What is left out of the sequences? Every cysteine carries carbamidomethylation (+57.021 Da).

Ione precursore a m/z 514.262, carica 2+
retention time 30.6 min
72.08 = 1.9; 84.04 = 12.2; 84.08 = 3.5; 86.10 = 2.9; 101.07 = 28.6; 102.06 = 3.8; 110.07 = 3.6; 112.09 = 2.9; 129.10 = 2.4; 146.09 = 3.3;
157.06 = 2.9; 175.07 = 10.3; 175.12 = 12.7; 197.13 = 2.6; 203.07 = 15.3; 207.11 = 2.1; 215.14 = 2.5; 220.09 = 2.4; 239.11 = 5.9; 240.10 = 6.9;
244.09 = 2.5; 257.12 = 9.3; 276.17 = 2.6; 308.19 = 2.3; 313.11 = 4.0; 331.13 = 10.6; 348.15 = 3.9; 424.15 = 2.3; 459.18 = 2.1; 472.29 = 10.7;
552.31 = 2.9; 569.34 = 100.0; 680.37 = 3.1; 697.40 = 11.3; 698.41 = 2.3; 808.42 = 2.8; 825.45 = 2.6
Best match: SDQQPPVTR
Confidence: confident
Modified residues: none
Share of listed intensity explained: 83%
From protein: Inositol polyphosphate-4-phosphatase type I A (Inpp4a, Q9EPW0)
Position in protein: 177-185
Protein's organism: Mus musculus
Measured neutral mass: 1026.509 Da
Stretches of unproven order: S1-D2, P6-V7
Labelled peaks: 175.12: y1 | 276.17: y2 | 472.29: y4 | 569.34: y5 | 697.40: y6 | 825.45: y7 | 203.07: b2 | 331.13: b3 | 459.18: b4 | 552.31: y5-NH3 | 680.37: y6-NH3 | 808.42: y7-NH3 | 313.11: b3-H2O | 175.07: a2 | 197.13: int PV | 244.09: int DQ | 257.12: int QQ | 72.08: imm. V | 84.04: imm. Q-NH3 | 101.07: imm. Q | 112.09: imm. R-NH3

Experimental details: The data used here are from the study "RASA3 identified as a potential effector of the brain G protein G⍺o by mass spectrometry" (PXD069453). The sample is from Mus musculus. Sample conditions: material: whole brain lysate immunoprecipitate; treatment: control IgG IP; extract: gel plug in-gel tryptic digest. Proteins were subjected to digestion with trypsin. Which instrument? Q Exactive Plus.